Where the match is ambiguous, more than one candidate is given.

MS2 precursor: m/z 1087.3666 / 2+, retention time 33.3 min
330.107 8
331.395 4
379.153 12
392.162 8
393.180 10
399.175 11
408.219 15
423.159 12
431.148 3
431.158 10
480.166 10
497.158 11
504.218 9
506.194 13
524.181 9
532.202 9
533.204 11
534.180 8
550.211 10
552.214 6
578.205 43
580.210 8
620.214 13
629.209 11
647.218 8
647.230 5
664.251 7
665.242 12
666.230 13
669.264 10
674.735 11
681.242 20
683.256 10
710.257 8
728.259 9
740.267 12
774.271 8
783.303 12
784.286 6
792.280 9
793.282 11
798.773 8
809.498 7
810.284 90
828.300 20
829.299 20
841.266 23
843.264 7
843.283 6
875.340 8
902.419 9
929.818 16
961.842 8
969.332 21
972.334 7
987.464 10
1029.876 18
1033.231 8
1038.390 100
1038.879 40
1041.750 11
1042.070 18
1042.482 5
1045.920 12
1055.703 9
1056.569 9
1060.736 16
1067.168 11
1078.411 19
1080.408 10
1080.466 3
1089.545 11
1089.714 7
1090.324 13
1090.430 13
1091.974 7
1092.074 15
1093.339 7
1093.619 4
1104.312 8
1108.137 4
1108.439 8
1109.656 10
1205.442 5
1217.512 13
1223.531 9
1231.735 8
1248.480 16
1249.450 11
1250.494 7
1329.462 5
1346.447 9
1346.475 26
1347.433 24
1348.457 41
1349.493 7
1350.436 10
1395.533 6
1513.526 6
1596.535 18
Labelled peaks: 681.242 y5, 841.266 y6, 969.332 y7, 1346.475 y10, 1596.535 y12, 798.773 y12^2+, 1029.876 y16^2+, 578.205 b5, 665.242 b6, 828.300 b7, 1205.442 b10, 533.204 y8-17^2+, 1248.480 y10-98, 1329.462 y10-17, 431.158 b4-18, 647.230 b6-18, 810.284 b7-18, 1395.533 b12-98, 1038.390 parent-98^2+, 666.230 int(PS[Phospho]LQC[Carbamidomethyl]), 829.299 b7 iso1
First choice: DTTMESYPS[Phospho]LQC[Carbamidomethyl]C[Carbamidomethyl]EGC[Carbamidomethyl]R (0.60); or none of these (0.40)
Observed mass: 2172.719 Da

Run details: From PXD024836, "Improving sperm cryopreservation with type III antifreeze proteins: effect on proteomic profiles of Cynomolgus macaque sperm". Experimental condition: organism: Macaca fascicularis; material: sperm. The proteins had been digested by trypsin. The spectra were recorded on timsTOF Pro.